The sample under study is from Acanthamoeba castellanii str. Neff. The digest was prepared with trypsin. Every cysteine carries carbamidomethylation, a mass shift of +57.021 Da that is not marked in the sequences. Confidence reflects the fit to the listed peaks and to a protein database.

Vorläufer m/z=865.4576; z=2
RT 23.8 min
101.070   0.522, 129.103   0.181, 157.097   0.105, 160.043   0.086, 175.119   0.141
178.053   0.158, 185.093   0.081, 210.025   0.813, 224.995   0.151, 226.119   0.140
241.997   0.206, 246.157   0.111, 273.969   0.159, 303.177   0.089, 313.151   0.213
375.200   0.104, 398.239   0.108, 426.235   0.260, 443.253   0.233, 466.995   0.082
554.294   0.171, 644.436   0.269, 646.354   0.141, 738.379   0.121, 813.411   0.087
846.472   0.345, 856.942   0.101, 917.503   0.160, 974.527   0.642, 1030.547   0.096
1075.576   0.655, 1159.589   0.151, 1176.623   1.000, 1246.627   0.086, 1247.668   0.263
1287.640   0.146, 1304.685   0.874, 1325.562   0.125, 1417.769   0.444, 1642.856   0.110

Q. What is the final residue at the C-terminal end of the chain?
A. Arginine (R)

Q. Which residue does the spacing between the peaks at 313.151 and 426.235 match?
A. Observed difference: 113.084. Matching residue: leucine or isoleucine (L/I). Residue mass: 113.084.

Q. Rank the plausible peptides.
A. {"SPQLQTTGATIASVEAR": "99%"}

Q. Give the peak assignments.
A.
y1+ +R: 175.119
y2+ +A: 246.157
y3+ +E: 375.200
y8+: 846.472
y9+ +A: 917.503
y10+ +G: 974.527
y11+ +T: 1075.576
y12+ +T: 1176.623
y13+ +Q: 1304.685
y14+ +L: 1417.769
b2+ +SP: 185.093
b3+ +Q: 313.151
b4+ +L: 426.235
b5+ +Q: 554.294
b8+ +TTG: 813.411
y12-NH3+: 1159.589
b7-H2O+: 738.379
a2+: 157.097
a4+: 398.239
prec-NH3++: 856.942
internal-PQ: 226.119
Imm-Q: 101.070

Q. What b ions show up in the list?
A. b2, b3, b4, b5 and b8.